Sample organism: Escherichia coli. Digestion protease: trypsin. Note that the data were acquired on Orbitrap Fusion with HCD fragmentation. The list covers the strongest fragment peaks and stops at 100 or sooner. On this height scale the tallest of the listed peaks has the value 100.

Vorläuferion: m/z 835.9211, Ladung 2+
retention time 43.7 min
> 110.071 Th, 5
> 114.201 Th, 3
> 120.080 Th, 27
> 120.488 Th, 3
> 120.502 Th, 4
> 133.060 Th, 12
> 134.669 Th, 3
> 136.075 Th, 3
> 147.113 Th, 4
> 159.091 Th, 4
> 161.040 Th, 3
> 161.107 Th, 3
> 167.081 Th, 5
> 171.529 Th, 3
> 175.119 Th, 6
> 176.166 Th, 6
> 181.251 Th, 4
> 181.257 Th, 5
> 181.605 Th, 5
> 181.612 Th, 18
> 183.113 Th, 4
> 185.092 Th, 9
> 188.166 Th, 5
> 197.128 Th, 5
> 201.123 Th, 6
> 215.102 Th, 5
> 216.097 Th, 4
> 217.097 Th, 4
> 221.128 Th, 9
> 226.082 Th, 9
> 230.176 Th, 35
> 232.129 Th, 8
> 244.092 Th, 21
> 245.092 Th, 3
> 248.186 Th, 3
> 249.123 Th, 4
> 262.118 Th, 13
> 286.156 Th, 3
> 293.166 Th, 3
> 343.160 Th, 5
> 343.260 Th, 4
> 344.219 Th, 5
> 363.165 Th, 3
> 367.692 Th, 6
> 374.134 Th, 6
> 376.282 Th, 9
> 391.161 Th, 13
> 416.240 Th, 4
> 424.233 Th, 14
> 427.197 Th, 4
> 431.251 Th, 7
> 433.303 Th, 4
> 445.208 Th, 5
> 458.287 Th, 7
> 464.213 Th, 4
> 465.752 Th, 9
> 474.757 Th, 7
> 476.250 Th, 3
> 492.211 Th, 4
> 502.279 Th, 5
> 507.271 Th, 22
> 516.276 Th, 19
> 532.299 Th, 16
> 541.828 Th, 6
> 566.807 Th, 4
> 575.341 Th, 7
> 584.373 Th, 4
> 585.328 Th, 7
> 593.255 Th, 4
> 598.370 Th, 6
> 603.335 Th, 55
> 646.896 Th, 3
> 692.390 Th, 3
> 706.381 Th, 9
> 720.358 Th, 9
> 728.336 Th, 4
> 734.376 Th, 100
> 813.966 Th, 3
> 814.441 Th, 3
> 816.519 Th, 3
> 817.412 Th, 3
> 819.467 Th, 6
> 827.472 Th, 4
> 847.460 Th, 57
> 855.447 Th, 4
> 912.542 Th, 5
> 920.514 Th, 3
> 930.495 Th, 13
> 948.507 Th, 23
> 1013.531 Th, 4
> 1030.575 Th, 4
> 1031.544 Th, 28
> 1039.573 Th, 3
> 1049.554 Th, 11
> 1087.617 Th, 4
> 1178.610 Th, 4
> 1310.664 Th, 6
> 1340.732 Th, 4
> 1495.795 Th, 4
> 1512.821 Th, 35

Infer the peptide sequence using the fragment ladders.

For precursor m/z 835.9211 and charge 2+: neutral mass 1669.828 Da.

b ions: N-terminus first, starting mass one proton (1.007):
b1 344.219: +343.212 = N with the terminal +229.16
b2 431.251: +87.032 = S
b3 532.299: +101.048 = T
b4 603.335: +71.036 = A
b5 734.376: +131.041 = M
b6 847.460: +113.084 = L/I
b7 948.507: +101.047 = T
b8 1049.554: +101.047 = T
b10 1310.664: +261.110 = a mass that would fit F + N
Gap between the last b ion and the whole peptide (MH+, less water): 342.16 = a gap (residues unknown)

What the steps support is (tmt)-NSTAMLTT[261.110][342.16]; they leave the rest open. L is written for L/I.

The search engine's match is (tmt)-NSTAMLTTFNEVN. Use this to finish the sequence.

261.110: FN, 261.111 by calculation
342.16: EVN, 342.154 by calculation
The whole peptide comes to 1669.818 Da, against 1669.828 measured.

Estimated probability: 99%
Identified fragments: 133.060 y(1) | 232.129 y(2) | 344.219 b(1) | 431.251 b(2) | 532.299 b(3) | 603.335 b(4) | 734.376 b(5) | 847.460 b(6) | 948.507 b(7) | 1049.554 b(8) | 1310.664 b(10) | 215.102 y(2)-NH3 | 343.160 y(3)-H2O | 585.328 b(4)-H2O | 930.495 b(7)-H2O | 1031.544 b(8)-H2O | 1178.610 b(9)-H2O | 575.341 a(4) | 706.381 a(5) | 819.467 a(6) | 920.514 a(7) | 216.097 int NE-CO | 221.128 int TF-CO | 226.082 int NE-H2O | 244.092 int NE | 249.123 int TF | 262.118 int FN | 391.161 int FNE | 492.211 int TFNE | 120.080 F immonium